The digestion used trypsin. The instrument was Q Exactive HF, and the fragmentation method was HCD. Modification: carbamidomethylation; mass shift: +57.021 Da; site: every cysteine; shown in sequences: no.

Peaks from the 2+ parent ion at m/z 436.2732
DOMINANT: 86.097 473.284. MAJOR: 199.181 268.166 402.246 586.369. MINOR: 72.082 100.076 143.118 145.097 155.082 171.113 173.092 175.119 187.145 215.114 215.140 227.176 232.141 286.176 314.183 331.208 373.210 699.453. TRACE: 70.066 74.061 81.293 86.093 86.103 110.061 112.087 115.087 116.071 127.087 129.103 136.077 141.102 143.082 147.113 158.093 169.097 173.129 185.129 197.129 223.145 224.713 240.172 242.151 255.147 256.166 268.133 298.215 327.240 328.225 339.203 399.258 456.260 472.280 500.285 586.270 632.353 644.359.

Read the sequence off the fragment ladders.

The precursor sits at m/z 436.2732 with charge 2+, so the neutral mass is 870.532 Da.

y fragments, read from the C-terminus, starting with one water and one proton (19.018):
y1 175.119: +156.101 = R
y2 232.141: +57.022 = G
y3 331.208: +99.067 = V
y4 402.246: +71.038 = A
y5 473.284: +71.038 = A
y6 586.369: +113.085 = L/I
y7 699.453: +113.084 = L/I
MH+ minus the last y ion: 172.09 = possibly A + T

b-ion series, N-terminus onward, starting at 1.007 (a proton):
b2 173.092: +172.085 = possibly A + T
b3 286.176: +113.084 = L/I
b4 399.258: +113.082 = L/I

The steps fix [gap 172.085]LLAAVGR, where a mass stands for residues that they leave open. Any L could be I.

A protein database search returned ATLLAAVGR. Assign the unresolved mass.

AT weighs 172.085, for the gap of 172.085.
The whole peptide comes to 870.529 Da, against 870.532 measured.

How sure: 0.99
Ions assigned: y1 (175.119), y2 (232.141), y3 (331.208), y4 (402.246), y5 (473.284), y6 (586.369), y7 (699.453), b2 (173.092), b3 (286.176), b4 (399.258), y1-NH3 (158.093), y2-NH3 (215.114), y3-NH3 (314.183), y5-NH3 (456.260), b2-H2O (155.082), b3-H2O (268.166), a2 (145.097), AA-CO internal (115.087), AA internal (143.082), AV-CO internal (143.118), AV internal (171.113), LA internal (185.129), TL-CO internal (187.145), TL-H2O internal (197.129), LL-CO internal (199.181), TL internal (215.140), LL internal (227.176), AAV internal (242.151), LAA internal (256.166), LLA internal (298.215), TLL internal (328.225), imm V (72.082), imm T (74.061), imm L/I (86.097), imm R-NH3 (112.087)